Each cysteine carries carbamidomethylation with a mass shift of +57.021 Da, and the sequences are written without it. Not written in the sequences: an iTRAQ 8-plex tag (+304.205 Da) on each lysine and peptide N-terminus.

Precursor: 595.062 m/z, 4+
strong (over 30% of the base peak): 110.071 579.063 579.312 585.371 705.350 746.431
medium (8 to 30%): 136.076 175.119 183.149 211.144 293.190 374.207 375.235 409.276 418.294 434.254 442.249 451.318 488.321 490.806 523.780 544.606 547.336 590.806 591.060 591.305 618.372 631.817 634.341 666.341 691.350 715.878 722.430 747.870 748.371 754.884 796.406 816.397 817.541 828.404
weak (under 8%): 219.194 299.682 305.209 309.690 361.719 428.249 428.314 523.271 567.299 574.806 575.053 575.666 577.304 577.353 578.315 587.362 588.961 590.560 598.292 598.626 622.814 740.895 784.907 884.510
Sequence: ELAQHYSEFVM[Oxidation]HPISLR [0.99]
PTMs: oxidation on M11 | Bond coverage: 15 of 16 | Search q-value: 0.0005 | Protein match: Heat shock protein 90 (PTTT1_LOCUS36965, A0A8J9SS28) | Organism: Phaeodactylum tricornutum | Order not fixed by the main ion series: S15-L16
Annotated peaks: imm(H) = 110.071, imm(Y) = 136.076, y1 = 175.119, internal PI-CO = 183.149, internal PI = 211.144, y5 2+ = 293.190, y6 2+ = 361.719, y3 = 375.235, b1 = 434.254, b5 2+ = 442.249, y4 = 488.321, b6 2+ = 523.780, y13 3+ = 544.606, b2 = 547.336, b7 2+ = 567.299, parent-CH4SO 4+ = 579.063, parent-CH4SO 4+ iso1 = 579.312, y5 = 585.371, parent-H2O 4+ = 590.560, parent-NH3 4+ = 590.806, parent-NH3 4+ iso1 = 591.060, b12 3+ = 598.292, b12 3+ iso1 = 598.626, b3 = 618.372, y10 2+ = 622.814, b8 2+ = 631.817, y11-CH4SO 2+ = 634.341, y11 2+ = 666.341, b9 2+ = 705.350, y12-CH4SO 2+ = 715.878, y6 = 722.430, b4 = 746.431, y12 2+ = 747.870, y12 2+ iso1 = 748.371, b10 2+ = 754.884, y13 2+ = 816.397, b11 2+ = 828.404

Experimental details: Origin (species): Phaeodactylum tricornutum. Sample details: material: cells. Digestion: trypsin. Measured on LTQ Orbitrap Velos.